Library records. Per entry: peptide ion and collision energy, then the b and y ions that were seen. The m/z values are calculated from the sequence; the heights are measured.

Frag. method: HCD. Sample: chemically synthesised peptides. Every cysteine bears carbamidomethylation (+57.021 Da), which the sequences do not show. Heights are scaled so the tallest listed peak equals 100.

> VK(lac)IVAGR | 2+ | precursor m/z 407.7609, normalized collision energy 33
175.119 90 y1
232.140 5 y2
300.192 24 b2
303.178 13 y3
402.246 48 y4
413.276 3 b3
515.330 100 y5
715.446 34 y6

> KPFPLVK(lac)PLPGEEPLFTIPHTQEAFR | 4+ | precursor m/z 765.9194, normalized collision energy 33
175.119 5 y1
226.155 5 b2
322.187 1 y2
373.223 3 b3
393.224 2 y3
441.776 8 b7²⁺
444.720 2 y7²⁺
490.302 7 b8²⁺
493.246 11 y8²⁺
519.612 2 y13³⁺
522.267 2 y4
546.844 3 b9²⁺
549.788 1 y9²⁺
583.360 4 b5
595.371 1 b10²⁺
650.326 2 y5
656.999 6 y17³⁺
673.846 4 y11²⁺
682.429 14 b6
730.388 2 y12²⁺
751.373 6 y6
778.915 9 y13²⁺
843.436 2 y14²⁺
882.545 25 b7
888.432 3 y7
936.468 2 y16²⁺
984.994 23 y17²⁺
985.485 100 y8
1090.063 1 y19²⁺
1092.682 17 b9
1098.569 9 y9
1199.617 14 y10
1246.756 2 b11
1346.685 7 y11
1459.769 2 y12
1504.841 1 b13
1556.822 11 y13
1685.865 1 y14

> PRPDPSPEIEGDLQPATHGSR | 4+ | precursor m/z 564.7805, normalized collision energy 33
175.119 4 y1
228.619 2 y4²⁺
233.624 5 b4²⁺
254.161 9 b2
262.151 1 y2
279.143 2 y5²⁺
282.150 4 b5²⁺
314.662 1 y6²⁺
319.172 7 y3
325.666 4 b6²⁺
363.188 19 y7²⁺
374.193 4 b7²⁺
427.217 1 y8²⁺
438.714 10 b8²⁺
456.231 8 y4
466.241 36 b4
483.759 3 y9²⁺
495.256 2 b9²⁺
536.266 3 y15³⁺
541.273 1 y10²⁺
557.279 10 y5
559.777 1 b10²⁺
563.294 5 b5
569.784 9 y11²⁺
628.316 6 y6
634.305 9 y12²⁺
645.802 2 b12²⁺
650.326 42 b6
690.847 5 y13²⁺
725.369 100 y7
747.378 1 b7
755.368 2 y14²⁺
803.895 3 y15²⁺
847.411 1 y16²⁺
850.418 1 b16²⁺
853.427 10 y8
876.421 37 b8
966.512 4 y9
989.505 4 b9
1081.538 1 y10
1138.560 5 y11
1267.603 3 y12
1290.596 1 b12
1380.687 1 y13

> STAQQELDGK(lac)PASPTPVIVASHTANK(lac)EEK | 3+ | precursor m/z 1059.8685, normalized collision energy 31
147.113 2 y1
189.087 4 b2
203.103 1 y3²⁺
260.124 2 b3
276.155 3 y2
303.161 1 y4²⁺
360.182 1 y5²⁺
388.183 6 b4
516.241 6 b5
605.314 2 y4
643.323 3 y11²⁺
645.284 7 b6
699.865 1 y12²⁺
719.357 1 y5
758.368 3 b7
790.394 2 y6
797.925 4 y14²⁺
848.449 1 y15²⁺
873.395 9 b8
891.442 5 y7
896.976 17 y16²⁺
930.416 4 b9
940.492 8 y17²⁺
976.010 3 y18²⁺
996.518 2 b19²⁺
1024.537 100 y19²⁺
1028.501 4 y8
1115.533 6 y9
1124.595 7 y20²⁺
1130.532 9 b10
1144.082 1 b22²⁺
1153.105 13 y21²⁺
1186.570 8 y10
1210.619 12 y22²⁺
1267.161 4 y23²⁺
1285.638 7 y11
1331.682 4 y24²⁺
1385.654 1 b13
1387.204 2 b26²⁺
1395.711 1 y25²⁺
1398.722 2 y12
1451.725 1 b27²⁺
1495.259 1 y27²⁺
1497.791 1 y13
1545.783 1 y28²⁺
1583.755 1 b15
1594.844 6 y14
1792.944 3 y16
1879.976 1 y17

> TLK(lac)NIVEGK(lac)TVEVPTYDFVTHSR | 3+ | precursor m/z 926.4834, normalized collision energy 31
175.119 86 y1
215.139 38 b2
262.151 11 y2
265.153 3 b4²⁺
371.229 4 b6²⁺
373.701 2 y6²⁺
415.255 16 b3
431.214 4 y7²⁺
464.261 19 b8²⁺
500.258 13 y4
529.298 36 b4
563.270 6 y9²⁺
599.326 25 y5
611.796 19 y10²⁺
642.382 35 b5
741.451 13 b6
746.394 29 y6
775.386 32 y13²⁺
778.432 2 b13²⁺
861.421 11 y7
1016.528 8 b17²⁺
1024.485 20 y8
1068.534 2 y18²⁺
1125.076 13 y19²⁺
1182.098 3 y20²⁺
1222.585 100 y10
1228.678 11 b10
1282.156 17 y21²⁺
1321.654 7 y11
1450.696 17 y12
1456.789 2 b12
1549.765 9 y13
1650.812 1 y14

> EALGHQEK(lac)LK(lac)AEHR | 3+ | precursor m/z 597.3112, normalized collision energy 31
156.593 10 y2²⁺
175.119 84 y1
201.087 38 b2
221.114 3 y3²⁺
256.632 4 y4²⁺
312.178 56 y2
356.690 16 y5²⁺
441.220 33 y3
508.251 2 b5
512.258 100 y4
539.780 6 b9²⁺
636.310 18 b6
710.371 8 y10²⁺
712.374 48 y5
738.881 35 y11²⁺
739.878 14 b12²⁺
795.423 5 y12²⁺
825.458 29 y6
830.942 3 y13²⁺
965.469 7 b8
1025.574 2 y7
1078.553 19 b9
1154.616 2 y8
1278.669 1 b10
1282.675 1 y9

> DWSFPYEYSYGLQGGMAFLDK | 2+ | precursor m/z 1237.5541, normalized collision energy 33
147.113 23 y1
262.140 47 y2
302.114 100 b2
375.224 41 y3
389.146 49 b3
522.292 48 y4
593.329 46 y5
724.370 16 y6
781.391 27 y7
838.413 87 y8
966.471 26 y9
969.951 4 y17²⁺
1079.555 13 y10
1136.577 79 y11
1299.640 41 y12
1386.672 59 y13
1549.736 31 y14
1678.778 14 y15
1841.841 8 y16
1938.894 18 y17